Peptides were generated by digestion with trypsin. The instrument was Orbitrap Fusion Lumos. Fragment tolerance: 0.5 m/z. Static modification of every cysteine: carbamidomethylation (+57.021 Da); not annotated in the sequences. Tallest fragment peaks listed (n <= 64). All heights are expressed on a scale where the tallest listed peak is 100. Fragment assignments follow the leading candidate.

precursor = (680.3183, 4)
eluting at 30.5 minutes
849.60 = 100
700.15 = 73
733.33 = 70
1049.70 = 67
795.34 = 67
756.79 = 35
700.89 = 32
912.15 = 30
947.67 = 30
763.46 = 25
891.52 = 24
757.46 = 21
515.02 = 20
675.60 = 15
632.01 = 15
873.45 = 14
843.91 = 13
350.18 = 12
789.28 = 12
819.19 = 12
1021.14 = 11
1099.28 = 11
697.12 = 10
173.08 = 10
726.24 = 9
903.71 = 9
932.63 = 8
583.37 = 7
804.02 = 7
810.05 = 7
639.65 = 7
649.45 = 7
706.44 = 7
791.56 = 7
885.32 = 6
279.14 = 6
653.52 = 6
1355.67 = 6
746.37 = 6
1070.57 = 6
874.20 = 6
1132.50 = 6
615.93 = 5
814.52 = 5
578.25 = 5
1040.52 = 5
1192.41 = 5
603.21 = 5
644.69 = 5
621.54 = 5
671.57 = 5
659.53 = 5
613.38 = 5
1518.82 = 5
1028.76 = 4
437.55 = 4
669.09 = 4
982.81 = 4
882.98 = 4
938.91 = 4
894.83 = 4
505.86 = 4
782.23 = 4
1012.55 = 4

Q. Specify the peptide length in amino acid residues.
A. Length: 26 residues.

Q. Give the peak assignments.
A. 173.08 is b2 | 515.02 is y11^2 | 578.25 is y6 | 621.54 is b6 | 632.01 is y18^3 | 649.45 is y7 | 700.15 is y20^3 | 706.44 is y8 | 726.24 is y14^2 | 733.33 is y21^3 | 746.37 is y9-NH3 | 756.79 is y22^3 | 757.46 is b22^3 | 763.46 is y9 | 789.28 is y23-H2O^3 | 795.34 is y23^3 | 810.05 is y15-H2O^2 | 819.19 is y15^2 | 849.60 is y24^3 | 873.45 is y10-H2O or y25^3 | 891.52 is y10 | 912.15 is y17^2 | 947.67 is y18^2 | 1021.14 is y19^2 | 1040.52 is y20-H2O^2 | 1049.70 is y20^2 | 1099.28 is y21^2 | 1192.41 is y23^2

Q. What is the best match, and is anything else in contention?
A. {"TAYDAVGFAGEWREHHQGGAAGFAGR": "99%"}

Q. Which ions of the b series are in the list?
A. b2, b6 and b22.

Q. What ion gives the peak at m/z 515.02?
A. The annotation at m/z 515.02 is y11^2, which stands for the last 11 residues (HQGGAAGFAGR), charge 2+.

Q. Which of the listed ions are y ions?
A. y6, y7, y8, y9, y10, y11, y14, y15, y17, y18, y19, y20, y21, y22, y23 and y24.

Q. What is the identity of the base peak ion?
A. At m/z 849.60: y24^3, corresponding to the last 24 residues (YDAVGFAGEWREHHQGGAAGFAGR), charge 3+.